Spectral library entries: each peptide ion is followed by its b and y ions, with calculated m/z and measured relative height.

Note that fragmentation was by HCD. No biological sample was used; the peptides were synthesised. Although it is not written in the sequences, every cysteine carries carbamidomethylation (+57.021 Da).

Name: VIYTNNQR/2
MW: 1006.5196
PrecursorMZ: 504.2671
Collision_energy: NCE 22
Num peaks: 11
175.12 1 y1
213.16 44 b2
376.22 5 b3
398.19 43 y6++
417.22 3 y3
454.73 6 y7++
477.27 2 b4
531.26 10 y4
632.31 22 y5
795.37 100 y6
908.46 4 y7

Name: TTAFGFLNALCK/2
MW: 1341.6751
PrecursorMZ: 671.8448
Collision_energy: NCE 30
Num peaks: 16
147.11 6 y1
203.10 28 b2
274.14 20 b3
307.14 26 y2
420.23 12 y3
421.21 4 b4
478.23 2 b5
491.26 13 y4
535.28 8 y9++
570.80 2 y10++
605.31 26 y5
718.39 33 y6
865.46 23 y7
922.48 100 y8
1069.55 55 y9
1140.59 49 y10

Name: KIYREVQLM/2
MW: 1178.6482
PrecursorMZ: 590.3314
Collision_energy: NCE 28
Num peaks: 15
150.06 31 y1
242.19 7 b2
263.14 41 y2
391.20 6 y3
395.23 7 b6++
459.26 92 b7++
515.81 100 b8++
561.35 3 b4
690.39 5 b5
775.41 4 y6
789.46 22 b6
917.52 48 b7
938.48 37 y7
1030.60 12 b8
1051.56 21 y8

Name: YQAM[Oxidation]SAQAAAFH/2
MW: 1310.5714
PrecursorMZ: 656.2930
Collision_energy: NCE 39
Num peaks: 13
156.08 100 y1
292.13 51 b2
303.15 41 y2
363.17 18 b3
374.18 22 y3
445.22 17 y4
510.20 1 b4
516.26 13 y5
644.32 3 y6
715.35 4 y7
802.38 6 y8
949.42 1 y9
1020.46 2 y10

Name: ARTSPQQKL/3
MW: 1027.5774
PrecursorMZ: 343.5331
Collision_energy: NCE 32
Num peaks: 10
132.10 5 y1
208.62 2 b4++
228.15 18 b2
260.20 20 y2
307.19 4 y5++
329.19 14 b3
416.23 100 b4
516.31 2 y4
641.34 3 b6
769.40 1 b7

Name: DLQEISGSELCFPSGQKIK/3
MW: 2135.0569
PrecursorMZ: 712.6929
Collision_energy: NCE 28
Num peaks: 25
147.11 4 y1
229.12 21 b2
260.20 3 y2
357.18 19 b3
379.23 5 y7++
452.77 4 y8++
486.22 28 b4
573.37 2 y5
589.32 4 y10++
599.30 6 b5
653.84 4 y11++
660.40 3 y6
686.34 2 b6
697.36 5 y12++
725.87 30 y13++
757.46 42 y7
769.39 100 y14++
825.93 50 y15++
890.45 63 y16++
904.53 18 y8
954.48 24 y17++
1064.56 18 y9
1177.64 7 y10
1306.68 1 y11
1537.77 2 y14

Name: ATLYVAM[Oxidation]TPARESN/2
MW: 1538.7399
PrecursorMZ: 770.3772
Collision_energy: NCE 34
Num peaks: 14
173.09 19 b2
286.18 23 b3
449.24 15 b4
505.24 2 y4
548.31 5 b5
619.34 3 b6
673.33 9 y6
774.37 100 y7
867.43 3 b8
921.41 22 y8
992.45 48 y9
1091.52 20 y10
1254.58 9 y11
1367.66 1 y12

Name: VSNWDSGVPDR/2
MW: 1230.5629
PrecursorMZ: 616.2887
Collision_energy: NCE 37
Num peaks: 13
175.12 55 y1
187.11 13 b2
290.15 4 y2
301.15 5 b3
387.20 75 y3
486.27 7 y4
543.29 28 y5
630.32 100 y6
745.35 80 y7
931.43 30 y8
942.43 1 b9
1045.47 12 y9
1132.50 14 y10

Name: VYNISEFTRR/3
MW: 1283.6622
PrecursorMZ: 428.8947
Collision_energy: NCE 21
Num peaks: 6
263.14 8 b2
377.18 2 b3
398.21 6 y6++
454.75 9 y7++
511.77 100 y8++
593.30 57 y9++

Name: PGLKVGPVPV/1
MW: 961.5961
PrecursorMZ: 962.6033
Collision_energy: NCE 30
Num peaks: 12
155.08 9 b2
215.14 35 y2
268.17 25 b3
396.26 58 b4
468.28 6 y5
495.33 59 b5
552.35 19 b6
567.35 13 y6
649.40 9 b7
695.45 9 y7
748.47 100 b8
845.52 7 b9

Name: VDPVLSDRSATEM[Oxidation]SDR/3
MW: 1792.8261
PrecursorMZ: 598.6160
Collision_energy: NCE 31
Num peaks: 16
175.12 9 y1
215.10 12 b2
312.16 5 b3
377.18 1 y3
411.22 2 b4
524.21 3 y4
534.74 7 y9++
592.25 4 y10++
635.77 29 y11++
653.26 1 y5
692.31 100 y12++
741.85 35 y13++
754.30 1 y6
790.37 53 y14++
847.89 6 y15++
912.37 1 y8